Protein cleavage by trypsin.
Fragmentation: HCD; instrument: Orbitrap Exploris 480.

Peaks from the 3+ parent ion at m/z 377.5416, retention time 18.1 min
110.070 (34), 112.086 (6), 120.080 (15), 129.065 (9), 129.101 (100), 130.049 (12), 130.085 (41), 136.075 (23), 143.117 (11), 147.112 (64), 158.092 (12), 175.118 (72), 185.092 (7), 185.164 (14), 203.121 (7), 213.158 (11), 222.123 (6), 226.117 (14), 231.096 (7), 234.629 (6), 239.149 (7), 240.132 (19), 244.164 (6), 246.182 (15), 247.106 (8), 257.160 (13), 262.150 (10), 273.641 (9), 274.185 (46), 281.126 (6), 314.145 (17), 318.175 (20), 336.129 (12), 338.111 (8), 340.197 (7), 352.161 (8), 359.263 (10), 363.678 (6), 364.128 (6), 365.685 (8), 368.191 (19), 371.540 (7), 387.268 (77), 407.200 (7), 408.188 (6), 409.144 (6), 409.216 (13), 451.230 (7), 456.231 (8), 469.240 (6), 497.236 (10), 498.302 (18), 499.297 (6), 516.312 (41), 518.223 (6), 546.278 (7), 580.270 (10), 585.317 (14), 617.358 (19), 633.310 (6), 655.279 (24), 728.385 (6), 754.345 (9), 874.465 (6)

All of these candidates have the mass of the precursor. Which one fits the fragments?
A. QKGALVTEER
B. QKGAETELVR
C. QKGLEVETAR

It's B: QKGAETELVR. Ion matches (b and y): 5 for A, 7 for B and 3 for C.

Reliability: near certain
Fragment annotation: y3 at 387.27 | y1 at 175.12 | y2 at 274.19 | y4 at 516.31 | b2-NH3 at 240.13 | y5 at 617.36 | b4-NH3 at 368.19 | y4-H2O at 498.30 | b2-H2O++ at 120.08 | b2 at 257.16 | y1-NH3 at 158.09 | b5-NH3 at 497.24 | b2-H2O at 239.15 | precursor-H2O+++ at 371.54 | y8 at 874.47 | imm. R-NH3 at 112.09 | y6-H2O at 728.39